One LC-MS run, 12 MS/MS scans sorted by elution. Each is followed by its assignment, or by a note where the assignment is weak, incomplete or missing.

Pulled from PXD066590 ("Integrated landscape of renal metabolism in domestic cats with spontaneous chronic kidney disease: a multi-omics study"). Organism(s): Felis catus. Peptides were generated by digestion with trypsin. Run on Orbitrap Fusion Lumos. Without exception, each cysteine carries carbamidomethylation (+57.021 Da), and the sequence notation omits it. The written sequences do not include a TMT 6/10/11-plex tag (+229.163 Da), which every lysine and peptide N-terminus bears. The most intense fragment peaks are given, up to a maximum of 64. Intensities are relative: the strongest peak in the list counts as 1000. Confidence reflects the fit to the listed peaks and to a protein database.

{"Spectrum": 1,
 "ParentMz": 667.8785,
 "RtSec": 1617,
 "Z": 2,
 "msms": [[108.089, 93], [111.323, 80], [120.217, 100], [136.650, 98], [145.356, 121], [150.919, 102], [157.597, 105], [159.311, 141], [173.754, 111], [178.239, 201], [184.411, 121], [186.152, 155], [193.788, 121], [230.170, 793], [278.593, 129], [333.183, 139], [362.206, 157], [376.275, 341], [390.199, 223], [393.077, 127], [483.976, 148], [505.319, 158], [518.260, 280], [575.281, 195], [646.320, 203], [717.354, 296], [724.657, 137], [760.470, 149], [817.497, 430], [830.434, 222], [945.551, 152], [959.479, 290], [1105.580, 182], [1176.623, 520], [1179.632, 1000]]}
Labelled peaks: y1 +K at 376.275; y2 +E at 505.319; y5 +AAL at 760.470; y6 +G at 817.497; y7 +Q at 945.551; b1 +C at 390.199; b2 +Q at 518.260; b3 +G at 575.281; b4 +A at 646.320; b5 +A at 717.354; b6 +L at 830.434; b7 +E at 959.479; a1 at 362.206; tag ion at 230.170
ID: CQGAALEK 99%
Mods: only the fixed ones; Precursor mass error: -0.4 ppm; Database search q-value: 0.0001

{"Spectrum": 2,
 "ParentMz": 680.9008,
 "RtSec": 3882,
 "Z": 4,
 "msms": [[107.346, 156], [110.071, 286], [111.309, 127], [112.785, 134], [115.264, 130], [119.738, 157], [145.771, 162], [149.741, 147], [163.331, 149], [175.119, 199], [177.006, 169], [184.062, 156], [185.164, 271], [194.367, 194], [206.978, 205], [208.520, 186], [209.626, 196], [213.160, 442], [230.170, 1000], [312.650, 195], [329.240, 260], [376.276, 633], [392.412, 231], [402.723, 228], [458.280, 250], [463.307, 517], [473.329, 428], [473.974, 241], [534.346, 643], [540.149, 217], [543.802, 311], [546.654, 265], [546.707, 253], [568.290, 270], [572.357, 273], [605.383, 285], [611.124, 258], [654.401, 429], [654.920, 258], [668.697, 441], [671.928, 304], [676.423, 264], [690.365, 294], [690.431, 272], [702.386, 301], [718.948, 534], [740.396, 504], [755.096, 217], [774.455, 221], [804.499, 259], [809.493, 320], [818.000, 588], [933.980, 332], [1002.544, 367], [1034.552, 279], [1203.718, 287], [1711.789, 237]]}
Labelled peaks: y1 +K at 376.276; y2 +S at 463.307; y3 +A at 534.346; y4 +A at 605.383; y5 +A at 676.423; y9++ at 543.802; y18+++ at 755.096; b1 +V at 329.240; b2 +E at 458.280; b4 +PV at 654.401; b8++ at 654.920; b9++ +Q at 718.948; b11++ +PT at 818.000; b11-NH3++ at 809.493; tag ion at 230.170
ID: VEPVPVTKQPTPPSEAAASK 99%
Mods: only the fixed ones; Precursor mass error: +0.5 ppm; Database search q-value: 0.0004

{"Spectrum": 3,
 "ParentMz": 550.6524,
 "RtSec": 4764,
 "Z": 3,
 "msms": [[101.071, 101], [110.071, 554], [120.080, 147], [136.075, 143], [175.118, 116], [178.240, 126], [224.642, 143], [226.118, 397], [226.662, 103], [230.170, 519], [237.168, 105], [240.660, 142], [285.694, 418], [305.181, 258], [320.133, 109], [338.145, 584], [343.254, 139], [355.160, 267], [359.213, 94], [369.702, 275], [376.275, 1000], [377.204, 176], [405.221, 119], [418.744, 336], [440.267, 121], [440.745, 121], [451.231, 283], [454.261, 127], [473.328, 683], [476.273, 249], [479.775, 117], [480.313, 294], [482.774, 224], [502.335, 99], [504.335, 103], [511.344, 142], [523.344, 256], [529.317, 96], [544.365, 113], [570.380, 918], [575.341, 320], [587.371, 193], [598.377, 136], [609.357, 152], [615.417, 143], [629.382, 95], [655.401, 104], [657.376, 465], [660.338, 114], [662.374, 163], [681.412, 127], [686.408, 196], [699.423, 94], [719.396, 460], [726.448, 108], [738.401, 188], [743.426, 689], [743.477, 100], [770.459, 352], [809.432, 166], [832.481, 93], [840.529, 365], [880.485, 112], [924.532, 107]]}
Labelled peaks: y1 +K at 376.275; y2 +F at 523.344; y3 +Y at 686.408; y4 +G at 743.426; y5 +H at 880.485; y5++ at 440.745; b1 +E at 359.213; b3 +LG at 529.317; b4 +Q at 657.376; b5 +L at 770.459; b6++ +H at 454.261; b7++ +G at 482.774; a4 at 629.382; Q immonium at 101.071; H immonium at 110.071; F immonium at 120.080; Y immonium at 136.075; tag ion at 230.170
ID: ELGQLHGYFK 99%
Mods: only the fixed ones; Precursor mass error: +0.7 ppm; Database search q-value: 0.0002

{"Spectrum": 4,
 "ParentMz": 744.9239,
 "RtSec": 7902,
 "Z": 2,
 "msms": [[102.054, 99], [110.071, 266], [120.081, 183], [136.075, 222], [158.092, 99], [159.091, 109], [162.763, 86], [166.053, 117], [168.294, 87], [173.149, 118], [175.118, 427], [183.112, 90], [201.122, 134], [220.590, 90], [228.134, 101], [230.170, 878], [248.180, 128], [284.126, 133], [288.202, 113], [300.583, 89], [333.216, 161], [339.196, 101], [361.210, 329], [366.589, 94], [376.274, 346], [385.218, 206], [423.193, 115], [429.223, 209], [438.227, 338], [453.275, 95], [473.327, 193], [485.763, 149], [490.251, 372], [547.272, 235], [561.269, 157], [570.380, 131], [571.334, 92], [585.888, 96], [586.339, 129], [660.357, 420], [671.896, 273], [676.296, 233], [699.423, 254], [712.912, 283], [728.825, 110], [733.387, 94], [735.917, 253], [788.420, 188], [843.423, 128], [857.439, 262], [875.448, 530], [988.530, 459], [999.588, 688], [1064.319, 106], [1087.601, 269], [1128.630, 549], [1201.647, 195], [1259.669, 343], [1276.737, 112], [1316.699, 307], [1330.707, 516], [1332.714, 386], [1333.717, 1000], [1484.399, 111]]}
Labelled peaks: y1 +R at 175.118; y2 +L at 288.202; y9 at 999.588; y10 +E at 1128.630; b1 +M at 361.210; b2 +E at 490.251; b3 +G at 547.272; b4 +L at 660.357; b5 +Q at 788.420; b6 +S at 875.448; b7 +L at 988.530; b8 +V at 1087.601; b9 +N at 1201.647; y1-NH3 at 158.092; y3-NH3 at 385.218; b6-H2O at 857.439; a1 at 333.216; prec-H2O++ at 735.917; E immonium at 102.054; tag ion at 230.170
ID: MEGLQSLVNLR 99%
Mods: only the fixed ones; Precursor mass error: -0.0 ppm; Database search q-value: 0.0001

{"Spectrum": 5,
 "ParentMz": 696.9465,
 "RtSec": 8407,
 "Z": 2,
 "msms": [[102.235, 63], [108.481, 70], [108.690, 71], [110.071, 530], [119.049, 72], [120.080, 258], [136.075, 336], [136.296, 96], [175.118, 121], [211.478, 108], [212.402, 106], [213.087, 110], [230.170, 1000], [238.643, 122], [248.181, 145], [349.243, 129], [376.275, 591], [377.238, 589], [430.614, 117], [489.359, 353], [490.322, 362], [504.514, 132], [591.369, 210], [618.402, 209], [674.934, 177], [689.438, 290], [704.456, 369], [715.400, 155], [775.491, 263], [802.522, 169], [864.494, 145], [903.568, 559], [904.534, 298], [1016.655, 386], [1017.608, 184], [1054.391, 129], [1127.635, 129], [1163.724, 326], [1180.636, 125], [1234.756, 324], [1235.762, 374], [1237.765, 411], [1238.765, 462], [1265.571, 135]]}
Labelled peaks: y1 +K at 376.275; y2 +L at 489.359; y3 +E at 618.402; y4 +A at 689.438; y5 +L at 802.522; y6 +T at 903.568; y7 +I at 1016.655; b1 +F at 377.238; b2 +I at 490.322; b3 +T at 591.369; b4 +L at 704.456; b5 +A at 775.491; b6 +E at 904.534; b7 +L at 1017.608; a1 at 349.243; F immonium at 120.080; tag ion at 230.170
ID: FITLAELK 99%
Mods: only the fixed ones; Precursor mass error: -0.7 ppm; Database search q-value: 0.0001

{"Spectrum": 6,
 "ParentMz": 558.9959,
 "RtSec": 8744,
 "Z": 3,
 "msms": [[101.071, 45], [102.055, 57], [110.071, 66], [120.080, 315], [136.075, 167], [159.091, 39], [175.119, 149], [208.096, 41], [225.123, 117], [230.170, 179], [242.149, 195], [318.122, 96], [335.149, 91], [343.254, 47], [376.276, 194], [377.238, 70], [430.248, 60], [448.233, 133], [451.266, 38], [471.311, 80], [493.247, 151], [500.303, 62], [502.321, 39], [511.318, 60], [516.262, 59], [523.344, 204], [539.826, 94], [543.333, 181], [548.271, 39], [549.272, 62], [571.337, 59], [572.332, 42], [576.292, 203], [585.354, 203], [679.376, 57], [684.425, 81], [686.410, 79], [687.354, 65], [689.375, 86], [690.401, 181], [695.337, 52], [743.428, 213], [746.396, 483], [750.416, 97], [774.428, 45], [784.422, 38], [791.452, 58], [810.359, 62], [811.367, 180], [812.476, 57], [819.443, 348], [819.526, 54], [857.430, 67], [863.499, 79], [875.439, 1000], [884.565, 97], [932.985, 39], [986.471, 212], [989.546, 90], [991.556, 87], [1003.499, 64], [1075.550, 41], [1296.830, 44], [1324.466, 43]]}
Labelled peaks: y1 +R at 175.119; y3 +YL at 451.266; y5 +LD at 679.376; y6 +A at 750.416; y7 +I at 863.499; y8 +Q at 991.556; b1 +L at 343.254; b2 +Q at 471.311; b3 +N at 585.354; b4 +V at 684.425; b5 +Q at 812.476; Q immonium at 101.071; Y immonium at 136.075; tag ion at 230.170
ID: LQNVQIALDYLR 99%
Mods: only the fixed ones; Precursor mass error: -0.5 ppm; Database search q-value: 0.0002

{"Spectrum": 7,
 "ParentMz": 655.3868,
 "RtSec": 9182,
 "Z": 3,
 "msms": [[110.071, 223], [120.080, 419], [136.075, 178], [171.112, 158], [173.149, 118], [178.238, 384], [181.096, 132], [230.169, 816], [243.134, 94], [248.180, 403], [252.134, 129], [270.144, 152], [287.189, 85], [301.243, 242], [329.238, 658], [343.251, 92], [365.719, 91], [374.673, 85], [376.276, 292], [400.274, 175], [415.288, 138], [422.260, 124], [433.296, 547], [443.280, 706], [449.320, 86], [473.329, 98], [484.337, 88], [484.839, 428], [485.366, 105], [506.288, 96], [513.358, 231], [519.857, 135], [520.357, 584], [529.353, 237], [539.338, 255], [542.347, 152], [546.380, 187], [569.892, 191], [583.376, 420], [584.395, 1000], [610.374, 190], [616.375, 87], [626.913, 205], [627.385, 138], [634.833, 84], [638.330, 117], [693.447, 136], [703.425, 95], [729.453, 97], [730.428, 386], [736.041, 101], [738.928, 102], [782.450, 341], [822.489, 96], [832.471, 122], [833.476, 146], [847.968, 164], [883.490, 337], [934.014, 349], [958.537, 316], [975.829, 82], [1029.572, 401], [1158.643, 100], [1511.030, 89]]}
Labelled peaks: y1 +K at 376.276; y2 +G at 433.296; y3 +I at 546.380; y4 +F at 693.447; y5 +E at 822.489; b3 +SVI at 529.353; b6 +SGG at 730.428; b8 +LD at 958.537; b9 +A at 1029.572; y2-H2O at 415.288; F immonium at 120.080; tag ion at 230.169
ID: SVISGGLDALEFIGK 98%
Mods: only the fixed ones; Precursor mass error: -0.5 ppm; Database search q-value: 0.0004

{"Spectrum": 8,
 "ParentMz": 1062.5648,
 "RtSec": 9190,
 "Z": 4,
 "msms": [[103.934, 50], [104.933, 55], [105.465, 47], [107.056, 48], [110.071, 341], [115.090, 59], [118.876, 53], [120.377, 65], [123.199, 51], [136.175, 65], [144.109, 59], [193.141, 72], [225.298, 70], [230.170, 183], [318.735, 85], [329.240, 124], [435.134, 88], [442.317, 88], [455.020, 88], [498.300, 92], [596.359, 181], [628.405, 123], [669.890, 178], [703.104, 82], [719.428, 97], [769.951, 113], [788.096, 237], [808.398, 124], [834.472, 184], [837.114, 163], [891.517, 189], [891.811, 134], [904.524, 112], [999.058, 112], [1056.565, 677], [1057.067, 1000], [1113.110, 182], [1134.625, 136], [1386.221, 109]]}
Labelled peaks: y6 at 904.524; y8 +ET at 1134.625; b5++ at 498.300; b7++ +PV at 596.359; b8++ +F at 669.890; b9++ +V at 719.428; b10++ +T at 769.951; b11++ +E at 834.472; b14++ +ITD at 999.058; b15++ +D at 1056.565; b16++ +L at 1113.110; b17+++ +H at 788.096; b18+++ +F at 837.114; b20++ +YV at 1386.221; H immonium at 110.071; tag ion at 230.170; b15++ isotope at 1057.067
ID: SASYKPVFVTEITDDLHFYVQDVETGTQLEK 90%
Mods: only the fixed ones; Precursor mass error: +0.2 ppm; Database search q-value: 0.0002

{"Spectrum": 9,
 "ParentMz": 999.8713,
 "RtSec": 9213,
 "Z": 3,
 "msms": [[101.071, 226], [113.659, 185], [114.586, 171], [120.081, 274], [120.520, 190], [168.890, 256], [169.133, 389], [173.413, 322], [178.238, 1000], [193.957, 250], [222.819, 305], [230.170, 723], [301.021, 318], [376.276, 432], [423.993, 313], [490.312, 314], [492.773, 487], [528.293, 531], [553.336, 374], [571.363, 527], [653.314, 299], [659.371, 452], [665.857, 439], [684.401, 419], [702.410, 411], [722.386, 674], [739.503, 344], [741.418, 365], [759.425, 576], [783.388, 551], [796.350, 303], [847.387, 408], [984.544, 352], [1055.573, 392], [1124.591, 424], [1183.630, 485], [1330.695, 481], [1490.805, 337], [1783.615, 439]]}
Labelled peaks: y7 at 847.387; b3 +LVE at 571.363; b4 +M at 702.410; b5 +G at 759.425; b8 +PAG at 984.544; b9 +A at 1055.573; b10 +Q at 1183.630; b11 +F at 1330.695; y7-CH4SO at 783.388; y14-CH4SO at 1490.805; b5-H2O at 741.418; Q immonium at 101.071; F immonium at 120.081; tag ion at 230.170
ID: LVEMGPAGAQFLGPVIVEIPHFGSM(ox)R 90%
Mods: oxidation on M25; Precursor mass error: +3.4 ppm; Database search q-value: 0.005

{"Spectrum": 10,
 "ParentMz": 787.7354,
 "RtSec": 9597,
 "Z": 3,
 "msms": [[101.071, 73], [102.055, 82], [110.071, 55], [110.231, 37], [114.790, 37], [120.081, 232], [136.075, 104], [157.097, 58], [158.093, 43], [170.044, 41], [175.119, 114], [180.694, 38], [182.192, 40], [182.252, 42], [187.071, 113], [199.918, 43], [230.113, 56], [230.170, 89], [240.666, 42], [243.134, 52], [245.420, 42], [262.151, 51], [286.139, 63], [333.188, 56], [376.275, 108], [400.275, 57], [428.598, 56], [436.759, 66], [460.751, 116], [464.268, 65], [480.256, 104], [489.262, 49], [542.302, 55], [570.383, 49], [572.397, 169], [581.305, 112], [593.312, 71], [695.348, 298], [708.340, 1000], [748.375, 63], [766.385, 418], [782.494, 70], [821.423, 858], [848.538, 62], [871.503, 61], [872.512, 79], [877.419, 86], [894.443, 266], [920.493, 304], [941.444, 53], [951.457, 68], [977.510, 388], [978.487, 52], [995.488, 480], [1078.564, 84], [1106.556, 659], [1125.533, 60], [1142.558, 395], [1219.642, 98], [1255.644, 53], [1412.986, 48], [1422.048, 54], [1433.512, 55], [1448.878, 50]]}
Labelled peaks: y1 +R at 175.119; y2 +S at 262.151; y3 +A at 333.188; y4 +F at 480.256; y5 +T at 581.305; y6 +N at 695.348; y7 +A at 766.385; y8 +Q at 894.443; y9 +T at 995.488; y10 +F at 1142.558; y11 +L at 1255.644; b2 +YA at 464.268; b3 +E at 593.312; b4 +D at 708.340; b5 +I at 821.423; b6 +V at 920.493; b7 +G at 977.510; b8 +E at 1106.556; b9 +L at 1219.642; y1-NH3 at 158.093; y7-H2O at 748.375; y8-NH3 at 877.419; y10-NH3 at 1125.533; a8 at 1078.564; int VG at 157.097; int GE at 187.071; int TQ at 230.113; int EL at 243.134; int VGE at 286.139; Q immonium at 101.071; E immonium at 102.055; F immonium at 120.081; Y immonium at 136.075; tag ion at 230.170
ID: YAEDIVGELFTQANTFASR 99%
Mods: only the fixed ones; Precursor mass error: -0.3 ppm; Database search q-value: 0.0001

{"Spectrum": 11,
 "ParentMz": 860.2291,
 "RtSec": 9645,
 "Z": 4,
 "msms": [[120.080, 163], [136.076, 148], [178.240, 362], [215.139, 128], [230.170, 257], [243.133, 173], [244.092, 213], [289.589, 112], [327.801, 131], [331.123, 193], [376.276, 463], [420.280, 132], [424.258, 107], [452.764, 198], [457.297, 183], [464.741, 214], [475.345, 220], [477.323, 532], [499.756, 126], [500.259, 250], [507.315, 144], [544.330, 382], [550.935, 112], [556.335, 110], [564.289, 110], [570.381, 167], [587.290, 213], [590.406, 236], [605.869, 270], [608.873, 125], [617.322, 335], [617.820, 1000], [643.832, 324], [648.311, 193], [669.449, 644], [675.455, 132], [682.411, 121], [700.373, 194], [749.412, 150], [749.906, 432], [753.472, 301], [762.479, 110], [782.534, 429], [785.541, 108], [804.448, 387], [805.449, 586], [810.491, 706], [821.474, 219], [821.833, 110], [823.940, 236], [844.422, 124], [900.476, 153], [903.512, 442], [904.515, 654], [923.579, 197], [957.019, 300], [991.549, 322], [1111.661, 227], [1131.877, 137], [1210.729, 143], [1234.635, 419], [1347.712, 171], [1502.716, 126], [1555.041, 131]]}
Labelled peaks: y1 +K at 376.276; y2 +V at 475.345; y4 +SL at 675.455; y5 +S at 762.479; b8++ at 587.290; b9++ +L at 643.832; b10++ +I at 700.373; b11++ +V at 749.906; b14++ +PFG at 900.476; b15++ +L at 957.019; F immonium at 120.080; Y immonium at 136.076; tag ion at 230.170
ID: VSSEQEHFLIVPFGLLYSEVTASSLVK 90%
Mods: only the fixed ones; Precursor mass error: -0.8 ppm; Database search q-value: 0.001

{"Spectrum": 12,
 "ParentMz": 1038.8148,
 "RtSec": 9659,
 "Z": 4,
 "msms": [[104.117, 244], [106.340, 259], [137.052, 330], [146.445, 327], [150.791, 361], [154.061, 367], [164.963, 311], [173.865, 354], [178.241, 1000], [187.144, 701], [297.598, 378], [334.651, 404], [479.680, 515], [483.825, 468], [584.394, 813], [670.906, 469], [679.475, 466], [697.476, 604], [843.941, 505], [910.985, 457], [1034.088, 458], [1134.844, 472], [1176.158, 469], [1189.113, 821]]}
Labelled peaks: y14++ at 910.985; y20++ at 1189.113; b4 at 584.394; b5 +I at 697.476; b5-H2O at 679.475
ID: AALVIQQSGFSVFVVGVADVDYNELANIASKPSER 60%